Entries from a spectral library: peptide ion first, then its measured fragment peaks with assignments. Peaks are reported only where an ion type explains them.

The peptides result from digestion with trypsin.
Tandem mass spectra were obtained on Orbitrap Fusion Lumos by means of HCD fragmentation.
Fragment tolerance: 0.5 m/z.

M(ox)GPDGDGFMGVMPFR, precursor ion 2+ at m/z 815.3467
m=175.08 h=32 y1
m=177.05 h=8 a2
m=205.03 h=14 b2
m=417.18 h=18 b4
m=419.32 h=66 y3
m=420.25 h=14 y3 13C
m=550.36 h=63 y4
m=551.25 h=11 y4 13C
m=571.22 h=17 b6-H2O
m=589.24 h=16 b6
m=649.45 h=13 y5
m=706.41 h=76 y6
m=707.54 h=26 y6 13C
m=713.44 h=40 y13^2+
m=741.93 h=23 y14^2+
m=837.48 h=75 y7
m=838.47 h=27 y7 13C
m=984.42 h=24 y8
m=985.43 h=18 y8 13C
m=1041.60 h=100 y9
m=1042.54 h=44 y9 13C
m=1156.61 h=34 y10
m=1157.52 h=20 y10 13C
m=1213.61 h=72 y11
m=1214.59 h=37 y11 13C
m=1328.68 h=31 y12
m=1329.64 h=13 y12 13C
m=1425.68 h=25 y13
m=1426.72 h=18 y13 13C
m=1482.60 h=19 y14
How sure: 0.99

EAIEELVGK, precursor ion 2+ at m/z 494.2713
m=173.03 h=16 a2
m=183.06 h=15 b2-H2O
m=186.15 h=5 y2-H2O
m=187.14 h=7 y2-NH3
m=201.08 h=15 b2
m=204.13 h=49 y2
m=296.15 h=18 b3-H2O
m=303.19 h=27 y3
m=314.26 h=3 b3
m=394.41 h=20 y7^2+
m=416.28 h=23 y4
m=417.33 h=4 y4 13C
m=425.26 h=11 b4-H2O
m=426.17 h=2 b4-H2O 13C
m=443.31 h=4 b4
m=527.33 h=6 y5-H2O
m=528.52 h=3 y5-H2O 13C
m=545.36 h=44 y5
m=546.39 h=20 y5 13C
m=554.24 h=17 b5-H2O
m=555.20 h=5 b5-H2O 13C
m=656.39 h=25 y6-H2O
m=667.34 h=3 b6-H2O
m=674.43 h=100 y6
m=675.39 h=39 y6 13C
m=787.53 h=40 y7
m=788.46 h=12 y7 13C
m=858.59 h=9 y8
m=859.46 h=2 y8 13C
How sure: 0.99

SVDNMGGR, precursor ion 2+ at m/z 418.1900
m=159.03 h=78 a2
m=175.13 h=6 y1
m=187.09 h=12 b2
m=232.14 h=4 y2
m=289.15 h=12 y3
m=302.15 h=4 b3
m=420.26 h=12 y4
m=421.21 h=3 y4 13C
m=534.23 h=27 y5
m=535.26 h=8 y5 13C
m=632.26 h=6 y6-NH3
m=649.32 h=100 y6
m=650.31 h=31 y6 13C
m=748.40 h=2 y7
How sure: 0.99